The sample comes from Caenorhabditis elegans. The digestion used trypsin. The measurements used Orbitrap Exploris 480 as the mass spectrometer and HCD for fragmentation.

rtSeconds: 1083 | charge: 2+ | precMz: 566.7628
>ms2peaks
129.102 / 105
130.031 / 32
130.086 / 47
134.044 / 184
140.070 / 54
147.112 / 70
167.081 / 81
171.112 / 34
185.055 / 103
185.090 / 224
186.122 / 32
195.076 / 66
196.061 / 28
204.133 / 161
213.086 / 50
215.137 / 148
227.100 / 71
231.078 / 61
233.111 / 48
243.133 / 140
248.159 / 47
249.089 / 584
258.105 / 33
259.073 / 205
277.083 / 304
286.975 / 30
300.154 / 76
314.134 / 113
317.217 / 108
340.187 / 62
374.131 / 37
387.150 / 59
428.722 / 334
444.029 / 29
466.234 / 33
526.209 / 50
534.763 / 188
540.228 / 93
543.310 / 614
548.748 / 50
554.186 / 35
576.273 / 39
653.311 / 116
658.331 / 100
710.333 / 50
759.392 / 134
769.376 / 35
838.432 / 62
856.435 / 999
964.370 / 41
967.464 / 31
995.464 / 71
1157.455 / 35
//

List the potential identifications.
M[Oxidation]EPTDPELGK, 0.99

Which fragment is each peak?
856.435 [y8]; 543.310 [y5]; 249.089 [a2]; 428.722 [y8²⁺]; 277.083 [b2]; 259.073 [b2-H2O]; 534.763 [precursor-CH4SO²⁺]; 204.133 [y2]; 215.137 [internal EL-CO]; 243.133 [internal EL]; 759.392 [y7]; 653.311 [internal PTDPEL]; 314.134 [internal PTD]; 317.217 [y3]; 129.102 [y1-H2O]; 658.331 [y6]; 540.228 [internal PTDPE]; 300.154 [internal ELG]; 227.100 [internal EP]; 147.112 [y1]; 838.432 [y8-H2O]; 213.086 [b2-CH4SO]; 526.209 [b5-CH4SO]; 130.086 [y1-NH3]; 374.131 [b3]; 171.112 [internal LG]; 186.122 [y2-H2O]; 967.464 [y9-H2O]